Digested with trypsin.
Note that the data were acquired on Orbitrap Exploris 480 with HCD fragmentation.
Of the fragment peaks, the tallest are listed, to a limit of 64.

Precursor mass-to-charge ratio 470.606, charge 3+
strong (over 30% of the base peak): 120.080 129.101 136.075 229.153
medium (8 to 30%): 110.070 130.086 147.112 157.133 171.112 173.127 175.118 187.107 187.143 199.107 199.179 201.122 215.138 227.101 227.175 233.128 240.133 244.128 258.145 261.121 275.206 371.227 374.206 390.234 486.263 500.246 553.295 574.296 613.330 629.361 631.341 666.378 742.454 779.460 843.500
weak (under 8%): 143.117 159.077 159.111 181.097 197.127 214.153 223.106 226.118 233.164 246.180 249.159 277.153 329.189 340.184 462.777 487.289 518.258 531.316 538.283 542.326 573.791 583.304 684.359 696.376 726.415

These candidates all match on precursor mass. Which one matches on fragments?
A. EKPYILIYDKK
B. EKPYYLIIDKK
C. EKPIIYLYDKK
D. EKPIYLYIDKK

EKPYILIYDKK, candidate A.

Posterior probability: 99%
What each peak is:
ion	m/z
y(1)	147.112
y(2)	275.206
y(3)	390.234
y(4)	553.295
y(4)++	277.153
y(5)	666.378
y(6)	779.460
b(2)	258.145
b(4)	518.258
b(5)	631.341
y(1)-H2O	129.101
y(1)-NH3	130.086
y(3)-NH3++	187.107
b(2)-H2O	240.133
b(4)-H2O	500.246
b(5)-H2O	613.330
b(6)-H2O	726.415
internal PYI	374.206
internal PYIL	487.289
immonium Y	136.075